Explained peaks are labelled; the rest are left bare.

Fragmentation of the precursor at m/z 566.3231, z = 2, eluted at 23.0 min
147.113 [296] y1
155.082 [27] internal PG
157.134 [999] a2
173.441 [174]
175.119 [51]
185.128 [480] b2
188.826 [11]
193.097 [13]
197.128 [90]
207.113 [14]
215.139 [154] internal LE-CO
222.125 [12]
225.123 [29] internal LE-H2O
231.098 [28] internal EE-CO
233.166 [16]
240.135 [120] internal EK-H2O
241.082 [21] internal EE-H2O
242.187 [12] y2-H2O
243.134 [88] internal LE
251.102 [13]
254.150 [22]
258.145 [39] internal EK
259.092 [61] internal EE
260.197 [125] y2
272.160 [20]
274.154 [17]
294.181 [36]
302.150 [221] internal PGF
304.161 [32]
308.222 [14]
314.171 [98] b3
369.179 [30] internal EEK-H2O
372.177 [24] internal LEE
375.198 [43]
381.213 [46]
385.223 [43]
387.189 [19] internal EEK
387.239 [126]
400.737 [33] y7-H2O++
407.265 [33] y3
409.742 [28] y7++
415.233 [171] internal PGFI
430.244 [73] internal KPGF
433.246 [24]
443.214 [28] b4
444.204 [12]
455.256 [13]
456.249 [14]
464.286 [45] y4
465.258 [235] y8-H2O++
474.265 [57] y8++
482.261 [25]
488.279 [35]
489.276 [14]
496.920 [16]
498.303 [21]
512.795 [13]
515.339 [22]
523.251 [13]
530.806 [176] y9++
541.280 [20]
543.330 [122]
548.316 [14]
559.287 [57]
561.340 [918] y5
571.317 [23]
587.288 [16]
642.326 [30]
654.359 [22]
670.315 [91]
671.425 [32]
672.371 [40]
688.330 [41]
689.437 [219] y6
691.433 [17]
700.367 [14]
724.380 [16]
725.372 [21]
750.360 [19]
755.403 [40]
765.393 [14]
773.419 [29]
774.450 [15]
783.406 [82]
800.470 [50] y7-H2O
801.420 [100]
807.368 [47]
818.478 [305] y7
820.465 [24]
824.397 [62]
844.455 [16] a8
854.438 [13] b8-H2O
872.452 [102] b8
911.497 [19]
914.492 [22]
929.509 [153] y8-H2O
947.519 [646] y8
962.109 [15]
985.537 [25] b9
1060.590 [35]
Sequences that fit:
#1 ALEEKPGFIK [high, 99%]
Bonds covered: 9 of 9
From protein: Proline--tRNA ligase 2 (proS2, Q18CD7)
Position in protein: 420-429
Protein's organism: Clostridioides difficile
Residues the ladder does not order: none

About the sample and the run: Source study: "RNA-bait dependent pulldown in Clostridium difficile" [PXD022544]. Sample origin: Clostridioides difficile 630. RNA-binding proteins of Clostridium difficile strain 630 were captured from cell lysate with biotinylated bait RNAs on streptavidin beads and identified by mass spectrometry. Conditions of this sample: strain: 630; material: cell lysate; extract: RNA-bait pull-down eluate (streptavidin beads). Protease used: trypsin. Spectra from Orbitrap Fusion, fragmentation method HCD.